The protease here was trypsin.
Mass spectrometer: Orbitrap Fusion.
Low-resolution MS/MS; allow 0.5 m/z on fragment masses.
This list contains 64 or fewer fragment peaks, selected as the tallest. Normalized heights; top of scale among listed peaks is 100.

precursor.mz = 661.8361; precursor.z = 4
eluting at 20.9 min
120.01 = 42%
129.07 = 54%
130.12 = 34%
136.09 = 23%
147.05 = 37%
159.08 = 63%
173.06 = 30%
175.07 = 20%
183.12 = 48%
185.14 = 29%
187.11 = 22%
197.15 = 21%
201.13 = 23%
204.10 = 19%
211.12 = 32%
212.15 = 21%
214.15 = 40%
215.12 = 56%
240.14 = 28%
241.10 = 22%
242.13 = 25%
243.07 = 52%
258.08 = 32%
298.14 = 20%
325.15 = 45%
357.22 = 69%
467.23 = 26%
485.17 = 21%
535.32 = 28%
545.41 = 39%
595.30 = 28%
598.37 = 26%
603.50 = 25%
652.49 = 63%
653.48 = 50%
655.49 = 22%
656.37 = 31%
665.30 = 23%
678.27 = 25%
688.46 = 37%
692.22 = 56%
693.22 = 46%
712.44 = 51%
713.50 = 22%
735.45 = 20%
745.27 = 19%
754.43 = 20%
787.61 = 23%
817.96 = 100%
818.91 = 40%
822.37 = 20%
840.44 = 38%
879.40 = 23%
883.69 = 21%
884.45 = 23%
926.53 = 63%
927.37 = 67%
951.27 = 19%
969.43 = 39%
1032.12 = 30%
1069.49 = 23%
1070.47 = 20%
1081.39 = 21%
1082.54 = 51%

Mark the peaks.
175.07 y1 +R, 665.30 y6, 1069.49 y10, 535.32 y10^2, 817.96 y15^2, 883.69 y16^2 +M, 927.37 y17^2 +S, 656.37 y18^3 +L, 1032.12 y19^2 +P, 688.46 y19^3, 258.08 b2 +EQ, 879.40 b8, 240.14 b2-H2O

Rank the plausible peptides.
1. EQPLNPLSMPLSMHPHAVAHANPR | 99%

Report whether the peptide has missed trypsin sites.
None.

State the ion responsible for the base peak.
The signal at m/z 817.96 corresponds to y15^2, namely the last 15 residues (PLSMHPHAVAHANPR), charge 2+.